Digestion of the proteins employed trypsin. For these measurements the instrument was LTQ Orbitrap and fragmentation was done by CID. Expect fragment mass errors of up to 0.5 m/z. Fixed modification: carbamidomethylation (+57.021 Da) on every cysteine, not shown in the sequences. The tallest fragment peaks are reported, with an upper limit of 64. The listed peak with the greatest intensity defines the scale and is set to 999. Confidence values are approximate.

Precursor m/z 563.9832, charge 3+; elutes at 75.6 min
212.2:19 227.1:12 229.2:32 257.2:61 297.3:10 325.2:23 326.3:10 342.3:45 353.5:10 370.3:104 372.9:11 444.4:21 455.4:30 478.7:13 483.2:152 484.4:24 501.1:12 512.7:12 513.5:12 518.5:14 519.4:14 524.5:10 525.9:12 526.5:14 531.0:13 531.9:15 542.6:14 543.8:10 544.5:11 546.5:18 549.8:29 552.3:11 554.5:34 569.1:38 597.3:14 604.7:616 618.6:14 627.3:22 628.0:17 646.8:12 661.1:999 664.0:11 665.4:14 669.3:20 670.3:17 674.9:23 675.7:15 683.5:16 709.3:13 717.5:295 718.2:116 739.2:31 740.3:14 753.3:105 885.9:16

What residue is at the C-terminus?
Arginine, symbol R.

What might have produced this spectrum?
* GGAALLAPEAVDVLTHR, 0.99

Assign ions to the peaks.
mz,ion
229.2,a4
257.2,b4
342.3,a5
370.3,b5
455.4,a6
483.2,b6
484.4,b6 13C
554.5,b7
569.1,y10++
604.7,y11++
661.1,y12++
717.5,y13++
753.3,y14++

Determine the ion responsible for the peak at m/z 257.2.
m/z 257.2, ion b4, the first 4 residues (GGAA), charge 1+.

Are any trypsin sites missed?
No.

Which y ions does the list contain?
y10, y11, y12, y13 and y14.

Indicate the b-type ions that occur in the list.
b4, b5, b6 and b7.